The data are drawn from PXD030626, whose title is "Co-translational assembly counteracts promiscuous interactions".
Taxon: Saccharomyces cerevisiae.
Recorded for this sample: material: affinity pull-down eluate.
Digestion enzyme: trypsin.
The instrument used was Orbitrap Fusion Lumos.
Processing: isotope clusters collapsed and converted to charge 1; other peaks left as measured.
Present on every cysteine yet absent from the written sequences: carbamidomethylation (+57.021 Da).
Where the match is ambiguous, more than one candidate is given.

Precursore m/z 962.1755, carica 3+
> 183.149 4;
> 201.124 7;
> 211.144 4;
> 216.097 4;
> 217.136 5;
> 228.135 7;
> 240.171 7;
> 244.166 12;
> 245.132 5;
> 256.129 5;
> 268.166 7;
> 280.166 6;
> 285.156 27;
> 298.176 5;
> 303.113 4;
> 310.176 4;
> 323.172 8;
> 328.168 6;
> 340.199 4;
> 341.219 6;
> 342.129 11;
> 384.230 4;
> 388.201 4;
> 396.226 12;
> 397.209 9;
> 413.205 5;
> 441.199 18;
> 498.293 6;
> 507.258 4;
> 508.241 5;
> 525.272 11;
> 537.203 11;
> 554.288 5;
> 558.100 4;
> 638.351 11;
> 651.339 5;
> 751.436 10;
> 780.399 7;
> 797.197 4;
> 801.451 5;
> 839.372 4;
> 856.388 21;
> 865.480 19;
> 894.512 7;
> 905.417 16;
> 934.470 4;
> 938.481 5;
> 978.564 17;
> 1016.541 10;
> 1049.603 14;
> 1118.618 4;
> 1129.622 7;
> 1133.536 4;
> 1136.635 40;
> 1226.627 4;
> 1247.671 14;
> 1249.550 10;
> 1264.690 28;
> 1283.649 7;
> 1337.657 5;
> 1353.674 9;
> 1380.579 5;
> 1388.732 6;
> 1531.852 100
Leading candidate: INGMPEDVPLSVTPGIQSALNILQSYK [almost certain, 99%]
Precursor mass error: -0.2 ppm; Explained intensity: 71%; Cleavages seen: 14 of 26; Species: Saccharomyces cerevisiae; Observed mass: 2883.505 Da; Residues whose order the peaks leave open: I1-N2, M4-V8, P9-T13, P14-I16, Y26-K27
Marked peaks:
mz,ion
183.149,PL-CO internal
201.124,LS internal
211.144,PL internal
216.097,QS internal
228.135,b2
256.129,TPG internal
268.166,PGI internal
280.166,PLS-H2O internal
285.156,b3
298.176,PLS internal
303.113,NGM internal
310.176,y2
341.219,LNI internal
342.129,PED internal
396.226,PGIQ internal
397.209,y3
441.199,PEDV internal
498.293,PLSVT internal
507.258,y4-H2O
508.241,y4-NH3
525.272,y4
638.351,y5
651.339,PEDVPL internal
751.436,y6
856.388,b8
865.480,y7
978.564,y8
1049.603,y9
1118.618,y10-H2O
1136.635,y10
1247.671,y11-NH3
1264.690,y11
1353.674,b13
1531.852,y14